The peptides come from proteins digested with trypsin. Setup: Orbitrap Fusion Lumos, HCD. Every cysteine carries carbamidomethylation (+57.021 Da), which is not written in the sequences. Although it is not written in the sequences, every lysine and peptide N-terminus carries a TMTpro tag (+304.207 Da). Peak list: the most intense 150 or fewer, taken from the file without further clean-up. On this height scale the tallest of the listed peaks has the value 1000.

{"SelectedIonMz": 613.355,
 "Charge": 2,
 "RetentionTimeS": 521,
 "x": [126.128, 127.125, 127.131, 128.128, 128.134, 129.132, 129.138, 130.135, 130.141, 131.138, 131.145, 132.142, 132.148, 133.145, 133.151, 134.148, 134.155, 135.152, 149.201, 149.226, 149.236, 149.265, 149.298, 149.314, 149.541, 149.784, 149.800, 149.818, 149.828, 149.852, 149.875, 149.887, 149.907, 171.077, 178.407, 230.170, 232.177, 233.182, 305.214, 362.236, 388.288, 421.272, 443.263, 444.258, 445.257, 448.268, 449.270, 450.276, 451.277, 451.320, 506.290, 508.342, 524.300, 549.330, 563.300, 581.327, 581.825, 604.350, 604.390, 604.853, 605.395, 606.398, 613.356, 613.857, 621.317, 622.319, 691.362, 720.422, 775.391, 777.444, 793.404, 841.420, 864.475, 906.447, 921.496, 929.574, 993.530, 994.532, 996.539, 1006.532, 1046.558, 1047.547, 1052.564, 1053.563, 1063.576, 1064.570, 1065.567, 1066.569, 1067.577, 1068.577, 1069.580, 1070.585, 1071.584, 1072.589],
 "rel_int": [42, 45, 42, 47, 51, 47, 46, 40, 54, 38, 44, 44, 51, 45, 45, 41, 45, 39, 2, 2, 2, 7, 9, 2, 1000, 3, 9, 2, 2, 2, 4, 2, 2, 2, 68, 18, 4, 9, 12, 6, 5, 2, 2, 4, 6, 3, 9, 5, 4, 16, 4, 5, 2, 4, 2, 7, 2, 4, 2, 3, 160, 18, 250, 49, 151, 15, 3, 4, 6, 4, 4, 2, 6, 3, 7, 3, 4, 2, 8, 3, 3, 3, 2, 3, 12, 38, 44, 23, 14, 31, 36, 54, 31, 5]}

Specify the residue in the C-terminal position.
Lysine (K).

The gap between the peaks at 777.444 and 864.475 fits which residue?
The gap amounts to 87.031; the matching residue is serine (S) at residue mass 87.032.

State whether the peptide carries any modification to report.
Negative.

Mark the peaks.
451.320 is y1, 508.342 is y2, 605.395 is y3, 720.422 is y4, 777.444 is y5, 864.475 is y6, 362.236 is b1, 449.270 is b2, 506.290 is b3, 621.317 is b4, 775.391 is b6, 421.272 is a2, 604.350 is precursor-H2O++, 613.356 is precursor++, 305.214 is tag ion, 126.128 is reporter ion, 127.125 is reporter ion, 127.131 is reporter ion, 128.128 is reporter ion, 128.134 is reporter ion, 129.132 is reporter ion, 129.138 is reporter ion, 130.135 is reporter ion, 130.141 is reporter ion, 131.138 is reporter ion, 131.145 is reporter ion, 132.142 is reporter ion, 132.148 is reporter ion, 133.145 is reporter ion, 133.151 is reporter ion, 134.148 is reporter ion, 134.155 is reporter ion, 135.152 is reporter ion, 450.276 is b2 isotope, 604.853 is precursor-H2O++ isotope, 606.398 is y3 isotope, 613.857 is precursor++ isotope, 622.319 is b4 isotope

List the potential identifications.
  GSGDPGK | 0.90

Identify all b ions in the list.
b1, b2, b3, b4 and b6.

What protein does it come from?
Transcription factor Sp1 (SP1, P08047), residues 616 to 622.

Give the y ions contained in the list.
y1, y2, y3, y4, y5 and y6.

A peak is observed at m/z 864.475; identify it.
For m/z 864.475, the assignment is y6: the last 6 residues (SGDPGK), charge 1+.